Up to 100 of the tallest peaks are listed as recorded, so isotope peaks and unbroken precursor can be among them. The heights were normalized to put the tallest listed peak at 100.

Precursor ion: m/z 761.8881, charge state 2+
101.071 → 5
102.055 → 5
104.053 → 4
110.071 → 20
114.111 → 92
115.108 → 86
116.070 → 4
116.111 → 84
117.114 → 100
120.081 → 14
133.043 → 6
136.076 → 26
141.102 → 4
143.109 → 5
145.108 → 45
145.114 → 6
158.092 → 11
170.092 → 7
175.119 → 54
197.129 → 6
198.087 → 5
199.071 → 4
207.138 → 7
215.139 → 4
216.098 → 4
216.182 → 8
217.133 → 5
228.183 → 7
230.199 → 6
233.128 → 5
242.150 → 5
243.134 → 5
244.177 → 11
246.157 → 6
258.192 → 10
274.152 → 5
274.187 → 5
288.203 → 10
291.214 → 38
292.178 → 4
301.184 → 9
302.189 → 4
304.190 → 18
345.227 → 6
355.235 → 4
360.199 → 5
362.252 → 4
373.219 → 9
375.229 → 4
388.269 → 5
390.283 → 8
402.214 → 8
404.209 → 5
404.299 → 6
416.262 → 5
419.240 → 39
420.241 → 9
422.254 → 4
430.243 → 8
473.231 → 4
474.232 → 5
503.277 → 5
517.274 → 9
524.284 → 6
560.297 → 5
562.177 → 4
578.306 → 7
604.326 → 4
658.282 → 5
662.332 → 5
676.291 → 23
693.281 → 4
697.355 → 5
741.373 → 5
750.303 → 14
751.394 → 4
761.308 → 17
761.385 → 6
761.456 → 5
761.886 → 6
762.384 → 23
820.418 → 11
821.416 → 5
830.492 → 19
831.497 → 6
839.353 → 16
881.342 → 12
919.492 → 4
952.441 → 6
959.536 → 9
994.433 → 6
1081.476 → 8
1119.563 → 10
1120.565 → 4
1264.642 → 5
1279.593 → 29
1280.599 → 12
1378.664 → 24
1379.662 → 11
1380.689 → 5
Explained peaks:
175.119 y1 +R
288.203 y2 +L
416.262 y3 +Q
830.492 y7
959.536 y8 +E
1119.563 y9 +C(+57.02)
1279.593 y10 +C(+57.02)
244.177 b1 +(+144.10)-V
404.209 b2 +C(+57.02)
693.281 b4 +C(+57.02)E
750.303 b5 +G
881.342 b6 +M
994.433 b7 +L
158.092 y1-NH3
216.182 a1
761.886 precursor^2+
355.235 int. LIQ
101.071 Q immonium
102.055 E immonium
104.053 M immonium
133.043 C(cam) immonium
145.108 intact tag
114.111 tag reporter
115.108 tag reporter
116.111 tag reporter
117.114 tag reporter
831.497 y7 13C
1120.565 y9 13C
1280.599 y10 13C
Plausible peptides:
* (+144.10)-VC(+57.02)C(+57.02)EGMLIQLR - 0.99
Theoretical neutral mass: 1521.7588 Da | Mass error: +1.9 ppm | Explained intensity: 52% | Cleavages seen: 10 of 10 | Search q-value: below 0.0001 | Precursor neutral mass: 1521.762 Da

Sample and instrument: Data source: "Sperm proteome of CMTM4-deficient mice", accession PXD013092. Sample: Mus musculus. Experimental condition: material: sperm; itraq mix: Cmtm4 knockout and wild type. Digestion: trypsin. The data come from Q Exactive.